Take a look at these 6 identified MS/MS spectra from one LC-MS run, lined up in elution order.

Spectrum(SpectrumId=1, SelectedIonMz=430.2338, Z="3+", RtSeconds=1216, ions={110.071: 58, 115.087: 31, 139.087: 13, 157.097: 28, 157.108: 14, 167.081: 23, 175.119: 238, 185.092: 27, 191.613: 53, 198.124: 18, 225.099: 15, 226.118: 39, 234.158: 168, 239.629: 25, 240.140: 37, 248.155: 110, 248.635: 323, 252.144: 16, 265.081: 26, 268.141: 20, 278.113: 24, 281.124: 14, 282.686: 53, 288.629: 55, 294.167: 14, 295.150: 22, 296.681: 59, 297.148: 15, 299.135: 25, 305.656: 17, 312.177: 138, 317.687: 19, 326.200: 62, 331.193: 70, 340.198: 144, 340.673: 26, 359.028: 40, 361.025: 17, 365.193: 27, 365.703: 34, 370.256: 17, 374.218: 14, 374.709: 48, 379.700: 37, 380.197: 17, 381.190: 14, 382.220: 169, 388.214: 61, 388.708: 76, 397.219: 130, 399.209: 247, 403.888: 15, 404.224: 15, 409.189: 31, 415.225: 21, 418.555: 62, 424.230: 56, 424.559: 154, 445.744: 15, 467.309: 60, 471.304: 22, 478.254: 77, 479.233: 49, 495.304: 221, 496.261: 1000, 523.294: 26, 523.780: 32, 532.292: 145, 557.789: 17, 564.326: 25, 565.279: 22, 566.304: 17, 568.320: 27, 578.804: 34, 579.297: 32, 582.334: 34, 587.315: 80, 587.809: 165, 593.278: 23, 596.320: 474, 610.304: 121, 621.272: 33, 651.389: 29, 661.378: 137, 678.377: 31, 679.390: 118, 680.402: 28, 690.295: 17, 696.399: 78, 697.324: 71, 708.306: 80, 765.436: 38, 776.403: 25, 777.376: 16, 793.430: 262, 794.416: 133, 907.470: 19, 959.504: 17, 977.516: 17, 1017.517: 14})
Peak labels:
imm. H: 110.071
int PS-CO: 157.097
y1-H2O: 157.108
int PS-H2O: 167.081
y1: 175.119
int PS: 185.092
b3^2: 191.613
a2: 198.124
int SH: 225.099
b2: 226.118
y4-H2O^2: 239.629
b4^2: 248.155
y4^2: 248.635
int PSN-H2O: 281.124
y2-H2O: 294.167
y2-NH3: 295.150
b5^2: 296.681
int PSN: 299.135
y5^2: 305.656
y2: 312.177
b6-H2O^2: 331.193
b6^2: 340.198
b3-NH3: 365.193
b3: 382.220
b7-H2O^2: 388.214
b7-NH3^2: 388.708
b7^2: 397.219
y3: 399.209
parent-H2O^3: 424.230
parent-NH3^3: 424.559
b8^2: 445.744
a4: 467.309
y4-H2O: 478.254
y4-NH3: 479.233
b4: 495.304
y4: 496.261
y9-NH3^2: 523.780
y9^2: 532.292
b10^2: 557.789
y10-H2O^2: 587.315
y10-NH3^2: 587.809
y5-NH3: 593.278
y10^2: 596.320
y5: 610.304
a6: 651.389
b6-H2O: 661.378
b6: 679.390
a7: 765.436
b7-NH3: 776.403
b7: 793.430
y8: 907.470
b9-H2O: 959.504
b9: 977.516
Candidate sequences: {"PQRIPSNPSHR": 0.99}
Calculated monoisotopic mass: 1287.6796 Da
Source protein: EGF-containing fibulin-like extracellular matrix protein 1 (EFEMP1, Q12805)
Protein's organism: Homo sapiens
Measured neutral mass: 1287.680 Da

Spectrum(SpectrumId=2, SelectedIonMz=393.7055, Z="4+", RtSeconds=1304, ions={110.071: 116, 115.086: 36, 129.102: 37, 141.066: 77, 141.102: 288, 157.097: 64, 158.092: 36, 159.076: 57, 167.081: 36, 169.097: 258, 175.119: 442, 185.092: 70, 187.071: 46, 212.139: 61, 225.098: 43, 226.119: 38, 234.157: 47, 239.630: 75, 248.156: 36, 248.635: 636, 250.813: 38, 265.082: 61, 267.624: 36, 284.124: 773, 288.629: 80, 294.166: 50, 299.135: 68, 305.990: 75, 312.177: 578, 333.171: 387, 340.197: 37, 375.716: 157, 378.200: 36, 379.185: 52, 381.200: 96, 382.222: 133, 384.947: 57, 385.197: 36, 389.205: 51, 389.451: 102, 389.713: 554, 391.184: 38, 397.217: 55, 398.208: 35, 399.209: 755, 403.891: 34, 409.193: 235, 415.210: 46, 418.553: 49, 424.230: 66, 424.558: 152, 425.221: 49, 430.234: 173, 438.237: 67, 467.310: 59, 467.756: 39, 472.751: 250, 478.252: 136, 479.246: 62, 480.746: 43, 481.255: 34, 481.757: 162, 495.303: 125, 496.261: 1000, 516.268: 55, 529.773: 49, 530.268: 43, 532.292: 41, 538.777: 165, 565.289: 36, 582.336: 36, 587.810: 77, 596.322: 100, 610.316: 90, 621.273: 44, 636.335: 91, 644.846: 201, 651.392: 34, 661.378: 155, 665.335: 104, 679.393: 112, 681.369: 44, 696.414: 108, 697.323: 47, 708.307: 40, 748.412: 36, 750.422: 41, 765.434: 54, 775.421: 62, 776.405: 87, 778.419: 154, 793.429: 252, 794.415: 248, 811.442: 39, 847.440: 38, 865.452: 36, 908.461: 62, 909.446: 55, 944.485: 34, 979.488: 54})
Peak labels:
imm. H: 110.071
a2: 141.102
int PS-CO: 157.097
y1-NH3: 158.092
int AD-CO: 159.076
int PS-H2O: 167.081
b2: 169.097
y1: 175.119
int PS: 185.092
int AD: 187.071
int SH: 225.098
int PQ: 226.119
y4-H2O^2: 239.630
y4^2: 248.635
b3: 284.124
y2-H2O: 294.166
int PSN: 299.135
y2: 312.177
b6^2: 333.171
y3-H2O: 381.200
int PQR: 382.222
parent-H2O^4: 389.205
parent-NH3^4: 389.451
b7^2: 389.713
y3: 399.209
y11^3: 430.234
b8^2: 438.237
b9-H2O^2: 472.751
y4-H2O: 478.252
b9^2: 481.757
int PQRI: 495.303
y4: 496.261
b10-H2O^2: 529.773
b10-NH3^2: 530.268
y9^2: 532.292
b10^2: 538.777
y10-NH3^2: 587.810
y10^2: 596.322
y11-NH3^2: 636.335
y11^2: 644.846
b6: 665.335
a7: 750.422
b7: 778.419
b9-H2O: 944.485
Candidate sequences: {"PADPQRIPSNPSHR": 0.99}
Calculated monoisotopic mass: 1570.7964 Da
Source protein: EGF-containing fibulin-like extracellular matrix protein 1 (EFEMP1, Q12805)
Protein's organism: Homo sapiens
Measured neutral mass: 1570.793 Da

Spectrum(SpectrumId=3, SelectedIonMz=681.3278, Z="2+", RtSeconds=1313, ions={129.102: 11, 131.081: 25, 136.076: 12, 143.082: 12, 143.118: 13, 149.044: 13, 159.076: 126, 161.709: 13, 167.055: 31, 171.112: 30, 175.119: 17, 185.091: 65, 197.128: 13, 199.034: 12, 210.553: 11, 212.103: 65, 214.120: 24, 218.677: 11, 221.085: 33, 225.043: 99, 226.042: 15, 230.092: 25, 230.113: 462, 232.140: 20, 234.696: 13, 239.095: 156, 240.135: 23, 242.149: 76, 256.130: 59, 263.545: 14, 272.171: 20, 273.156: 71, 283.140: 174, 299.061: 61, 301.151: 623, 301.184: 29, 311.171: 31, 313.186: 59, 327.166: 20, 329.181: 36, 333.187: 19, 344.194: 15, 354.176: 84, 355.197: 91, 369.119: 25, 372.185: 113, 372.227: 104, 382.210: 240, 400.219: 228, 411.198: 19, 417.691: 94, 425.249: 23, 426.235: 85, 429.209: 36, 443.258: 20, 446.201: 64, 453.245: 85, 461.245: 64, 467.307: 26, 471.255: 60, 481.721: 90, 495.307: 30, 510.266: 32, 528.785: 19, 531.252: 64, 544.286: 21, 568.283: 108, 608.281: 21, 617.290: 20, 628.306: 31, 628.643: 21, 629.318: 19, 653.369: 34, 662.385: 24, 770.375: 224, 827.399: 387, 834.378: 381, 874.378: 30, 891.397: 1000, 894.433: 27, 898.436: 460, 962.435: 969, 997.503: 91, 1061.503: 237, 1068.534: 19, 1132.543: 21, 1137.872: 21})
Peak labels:
a2: 131.081
int AA: 143.082
int AV-CO: 143.118
b2: 159.076
int AV: 171.112
y1: 175.119
b3-H2O: 212.103
int AAA: 214.120
b3: 230.113
y2: 232.140
int AAV: 242.149
a4: 273.156
b4-H2O: 283.140
b4: 301.151
int AAAV: 313.186
y3: 333.187
b5-H2O: 382.210
b5: 400.219
y7^2: 417.691
a6: 443.258
y8^2: 446.201
b6-H2O: 453.245
y4: 461.245
b6: 471.255
y9^2: 481.721
b7-H2O: 510.266
y10^2: 531.252
y5-CH4SO: 544.286
y5: 608.281
y7-CH4SO: 770.375
y8-CH4SO: 827.399
y7: 834.378
y8-NH3: 874.378
y8: 891.397
y9-CH4SO: 898.436
y9: 962.435
y10-CH4SO: 997.503
y10: 1061.503
y11: 1132.543
Candidate sequences: {"SAAAVAGPEM(+15.99)QTGR": 0.99}
Calculated monoisotopic mass: 1360.6405 Da
Source protein: EGF-containing fibulin-like extracellular matrix protein 1 (EFEMP1, Q12805)
Protein's organism: Homo sapiens
Measured neutral mass: 1360.641 Da

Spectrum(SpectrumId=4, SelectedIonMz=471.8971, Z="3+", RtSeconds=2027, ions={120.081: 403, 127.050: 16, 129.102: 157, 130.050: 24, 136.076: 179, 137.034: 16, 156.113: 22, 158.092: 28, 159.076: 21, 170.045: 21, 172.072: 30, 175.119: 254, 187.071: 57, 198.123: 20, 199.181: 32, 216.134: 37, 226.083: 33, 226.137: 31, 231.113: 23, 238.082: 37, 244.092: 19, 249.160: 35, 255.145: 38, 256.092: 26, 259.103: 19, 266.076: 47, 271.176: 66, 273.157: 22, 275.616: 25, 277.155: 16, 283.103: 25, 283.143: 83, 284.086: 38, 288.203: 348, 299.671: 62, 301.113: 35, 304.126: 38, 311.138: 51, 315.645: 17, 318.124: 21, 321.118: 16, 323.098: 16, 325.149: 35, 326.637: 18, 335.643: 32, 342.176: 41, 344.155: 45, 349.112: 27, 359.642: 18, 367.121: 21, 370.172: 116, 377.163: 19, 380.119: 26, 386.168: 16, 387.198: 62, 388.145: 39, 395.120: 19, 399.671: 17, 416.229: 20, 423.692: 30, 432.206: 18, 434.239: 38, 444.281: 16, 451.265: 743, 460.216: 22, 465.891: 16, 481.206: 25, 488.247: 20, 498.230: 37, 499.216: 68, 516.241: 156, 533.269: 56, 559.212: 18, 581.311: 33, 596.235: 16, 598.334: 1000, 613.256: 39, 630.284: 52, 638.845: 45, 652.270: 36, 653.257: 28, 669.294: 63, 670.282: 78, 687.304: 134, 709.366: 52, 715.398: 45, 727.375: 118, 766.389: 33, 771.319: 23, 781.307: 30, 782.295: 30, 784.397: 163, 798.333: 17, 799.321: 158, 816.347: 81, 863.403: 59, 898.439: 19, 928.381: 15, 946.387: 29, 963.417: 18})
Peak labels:
imm. F: 120.081
imm. Y: 136.076
y1-NH3: 158.092
int GE-CO: 159.076
int GN: 172.072
y1: 175.119
int GE: 187.071
b2-H2O: 198.123
b2: 216.134
int NE-H2O: 226.083
y3^2: 226.137
int NE: 244.092
int YL-CO: 249.160
b3-H2O: 255.145
int SGN: 259.103
y2-NH3: 271.176
b3: 273.157
int YL: 277.155
int GNE-H2O: 283.103
int FY-CO: 283.143
y2: 288.203
y4^2: 299.671
int GNE: 301.113
int FY: 311.138
b6^2: 315.645
b7-NH3^2: 335.643
b7^2: 344.155
b4-NH3: 370.172
b4: 387.198
int SGNE: 388.145
b8-H2O^2: 399.671
y3-NH3: 434.239
y3: 451.265
parent-H2O^3: 465.891
a5: 488.247
b5-H2O: 498.230
b5-NH3: 499.216
b5: 516.241
y4-NH3: 581.311
y4: 598.334
b6-NH3: 613.256
b6: 630.284
b7-H2O: 669.294
b7-NH3: 670.282
b7: 687.304
y5-H2O: 709.366
y5: 727.375
y6-H2O: 766.389
y6: 784.397
b8-H2O: 798.333
b8-NH3: 799.321
b8: 816.347
y7: 898.439
b9-NH3: 946.387
b9: 963.417
Candidate sequences: {"KSGNENGEFYLR": 0.99}
Calculated monoisotopic mass: 1412.6684 Da
Source protein: EGF-containing fibulin-like extracellular matrix protein 1 (EFEMP1, Q12805)
Protein's organism: Homo sapiens
Measured neutral mass: 1412.669 Da

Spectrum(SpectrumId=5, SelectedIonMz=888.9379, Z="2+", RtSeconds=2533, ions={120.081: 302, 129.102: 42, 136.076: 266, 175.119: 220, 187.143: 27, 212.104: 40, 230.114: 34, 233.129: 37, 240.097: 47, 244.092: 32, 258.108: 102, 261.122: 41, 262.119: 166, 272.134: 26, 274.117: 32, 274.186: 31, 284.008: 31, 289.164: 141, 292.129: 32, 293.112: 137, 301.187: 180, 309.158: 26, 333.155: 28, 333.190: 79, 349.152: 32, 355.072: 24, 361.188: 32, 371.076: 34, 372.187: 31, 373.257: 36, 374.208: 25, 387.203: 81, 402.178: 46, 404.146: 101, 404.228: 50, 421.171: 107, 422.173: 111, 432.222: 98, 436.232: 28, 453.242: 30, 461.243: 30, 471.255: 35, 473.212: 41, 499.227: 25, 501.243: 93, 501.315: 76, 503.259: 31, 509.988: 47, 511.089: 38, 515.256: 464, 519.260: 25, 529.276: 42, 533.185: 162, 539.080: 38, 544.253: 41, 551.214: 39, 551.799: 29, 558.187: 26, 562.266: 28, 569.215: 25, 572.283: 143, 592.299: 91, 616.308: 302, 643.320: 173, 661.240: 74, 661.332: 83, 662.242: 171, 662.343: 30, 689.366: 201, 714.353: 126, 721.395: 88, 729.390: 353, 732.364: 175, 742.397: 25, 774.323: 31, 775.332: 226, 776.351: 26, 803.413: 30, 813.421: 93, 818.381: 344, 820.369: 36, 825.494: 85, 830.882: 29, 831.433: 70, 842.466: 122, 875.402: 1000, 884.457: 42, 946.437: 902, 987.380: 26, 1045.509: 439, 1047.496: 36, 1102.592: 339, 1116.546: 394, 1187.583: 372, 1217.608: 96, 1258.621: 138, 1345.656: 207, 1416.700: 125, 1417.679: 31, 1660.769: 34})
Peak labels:
imm. F: 120.081
y1: 175.119
int QT-H2O: 212.104
int QT: 230.114
b3: 262.119
y3: 333.190
b4: 361.188
a5: 404.228
b5: 432.222
y4: 461.243
b6-H2O: 501.243
b6: 519.260
b7-H2O: 572.283
b8-H2O: 643.320
b8: 661.332
b9-H2O: 714.353
b9: 732.364
b10-H2O: 813.421
y7: 818.381
b10: 831.433
y8: 875.402
b11-H2O: 884.457
y9: 946.437
y10: 1045.509
y11: 1116.546
y12: 1187.583
y13: 1258.621
y14: 1345.656
y15: 1416.700
Candidate sequences: {"GGFVASAAAVAGPEMQTGR": 0.99}
Calculated monoisotopic mass: 1775.8625 Da
Source protein: EGF-containing fibulin-like extracellular matrix protein 1 (EFEMP1, Q12805)
Protein's organism: Homo sapiens
Measured neutral mass: 1775.861 Da

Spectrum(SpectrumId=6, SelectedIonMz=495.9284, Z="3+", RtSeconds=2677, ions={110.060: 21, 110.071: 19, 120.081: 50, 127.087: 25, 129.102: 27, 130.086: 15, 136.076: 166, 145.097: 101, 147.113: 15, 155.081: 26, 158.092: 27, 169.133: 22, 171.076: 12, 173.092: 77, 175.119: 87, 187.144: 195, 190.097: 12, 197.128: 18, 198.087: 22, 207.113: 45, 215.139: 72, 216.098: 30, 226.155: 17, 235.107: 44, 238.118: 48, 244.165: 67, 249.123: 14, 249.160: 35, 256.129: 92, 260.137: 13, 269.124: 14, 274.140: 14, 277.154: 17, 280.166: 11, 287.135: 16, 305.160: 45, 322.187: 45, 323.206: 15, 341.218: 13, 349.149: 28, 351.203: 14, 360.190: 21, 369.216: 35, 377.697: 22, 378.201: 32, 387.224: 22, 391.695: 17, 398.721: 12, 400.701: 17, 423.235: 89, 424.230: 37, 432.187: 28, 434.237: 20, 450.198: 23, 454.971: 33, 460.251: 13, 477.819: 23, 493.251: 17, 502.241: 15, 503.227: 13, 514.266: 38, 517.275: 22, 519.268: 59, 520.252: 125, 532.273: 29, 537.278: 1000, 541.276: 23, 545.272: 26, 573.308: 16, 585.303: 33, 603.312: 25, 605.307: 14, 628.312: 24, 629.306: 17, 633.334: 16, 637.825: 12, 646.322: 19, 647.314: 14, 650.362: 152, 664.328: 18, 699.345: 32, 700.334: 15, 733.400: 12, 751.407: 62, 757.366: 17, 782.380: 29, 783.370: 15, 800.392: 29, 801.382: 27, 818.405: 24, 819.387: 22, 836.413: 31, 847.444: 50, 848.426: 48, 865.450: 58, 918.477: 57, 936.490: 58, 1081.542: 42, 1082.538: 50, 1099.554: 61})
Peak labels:
imm. F: 120.081
imm. Y: 136.076
a2: 145.097
b2-H2O: 155.081
y1-NH3: 158.092
b2: 173.092
y1: 175.119
int TI-CO: 187.144
int TI-H2O: 197.128
int NT-H2O: 198.087
int YA-CO: 207.113
int TI: 215.139
int NT: 216.098
int YA: 235.107
int TF: 249.123
int IY-CO: 249.160
b3-H2O: 256.129
y4-H2O^2: 260.137
int ANT-H2O: 269.124
b3: 274.140
int IY: 277.154
int ANT: 287.135
y2-NH3: 305.160
y2: 322.187
int YAN: 349.149
int TIY-H2O: 360.190
b4-H2O: 369.216
int TIY: 378.201
b4: 387.224
y3: 423.235
int YANT: 450.198
y4-H2O: 519.268
y4-NH3: 520.252
b5-H2O: 532.273
y4: 537.278
y9-H2O^2: 541.276
b6-H2O: 603.312
y5-NH3: 633.334
y5: 650.362
y6-H2O: 733.400
y6: 751.407
b8-H2O: 818.405
b8-NH3: 819.387
b8: 836.413
y7-H2O: 847.444
y7-NH3: 848.426
y7: 865.450
y8-H2O: 918.477
y8: 936.490
y9-H2O: 1081.542
y9-H2O 13C: 1082.538
y9: 1099.554
Candidate sequences: {"ATTIYANTINTFR": 0.99}
Calculated monoisotopic mass: 1484.7623 Da
Source protein: EGF-containing fibulin-like extracellular matrix protein 1 (EFEMP1, Q12805)
Protein's organism: Homo sapiens
Measured neutral mass: 1484.763 Da

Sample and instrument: The origin of the sample is Homo sapiens. Dissociation method: HCD.